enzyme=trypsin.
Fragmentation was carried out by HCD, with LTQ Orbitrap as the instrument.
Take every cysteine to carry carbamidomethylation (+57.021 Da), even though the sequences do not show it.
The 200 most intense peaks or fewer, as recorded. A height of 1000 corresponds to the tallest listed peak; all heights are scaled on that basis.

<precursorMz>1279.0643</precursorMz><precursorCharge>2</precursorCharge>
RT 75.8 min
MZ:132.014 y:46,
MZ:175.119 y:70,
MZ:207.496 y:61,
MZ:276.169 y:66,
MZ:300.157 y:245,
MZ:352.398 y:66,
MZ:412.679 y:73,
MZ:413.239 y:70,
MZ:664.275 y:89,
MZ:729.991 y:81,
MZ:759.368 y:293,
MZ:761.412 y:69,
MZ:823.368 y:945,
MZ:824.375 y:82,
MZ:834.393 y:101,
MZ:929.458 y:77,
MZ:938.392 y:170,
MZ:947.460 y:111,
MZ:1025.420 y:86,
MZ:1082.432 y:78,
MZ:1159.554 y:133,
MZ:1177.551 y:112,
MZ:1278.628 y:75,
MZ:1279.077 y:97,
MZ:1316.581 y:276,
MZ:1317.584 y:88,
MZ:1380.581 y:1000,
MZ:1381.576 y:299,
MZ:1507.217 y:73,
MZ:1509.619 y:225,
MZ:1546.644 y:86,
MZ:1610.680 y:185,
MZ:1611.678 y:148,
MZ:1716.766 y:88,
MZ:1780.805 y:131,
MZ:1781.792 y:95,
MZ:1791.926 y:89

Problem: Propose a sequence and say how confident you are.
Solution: GELLGCFGLTEPNSGSDPSSM(+15.99)ETR
Reliability: 0.99
Runners-up: none in contention

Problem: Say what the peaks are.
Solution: y(1) (175.119); y(2) (276.169); y(7) (823.368); y(8) (938.392); y(9) (1025.420); y(10) (1082.432); y(13) (1380.581); y(14) (1509.619); y(15) (1610.680); y(17) (1780.805); b(3) (300.157); b(4) (413.239); b(8) (834.393); b(9) (947.460); b(11) (1177.551); y(7)-CH4SO (759.368); y(13)-CH4SO (1316.581); b(9)-H2O (929.458); b(11)-H2O (1159.554); b(17)-H2O (1716.766); y(7) isotope (824.375); y(13)-CH4SO isotope (1317.584); y(13) isotope (1381.576); y(15) isotope (1611.678)

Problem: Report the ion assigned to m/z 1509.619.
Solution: m/z 1509.619 is assigned as y(14), that is, the last 14 residues (EPNSGSDPSSMETR), charge 1+.